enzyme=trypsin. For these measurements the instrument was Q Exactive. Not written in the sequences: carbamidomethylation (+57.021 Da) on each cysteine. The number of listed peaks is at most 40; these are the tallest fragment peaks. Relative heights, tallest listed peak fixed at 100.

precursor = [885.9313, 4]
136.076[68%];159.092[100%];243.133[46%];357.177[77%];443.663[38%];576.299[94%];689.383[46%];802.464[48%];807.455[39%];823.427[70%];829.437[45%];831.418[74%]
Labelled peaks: {"immonium Y": 136.076, "immonium W": 159.092, "b2": 243.133, "b3": 357.177, "y5": 576.299, "y6": 689.383, "y7": 802.464}
Best match: IENMPYQTTLQQGDWLIDSNGNGYLITQAEK [low, 60%]; or anything else [low, 40%]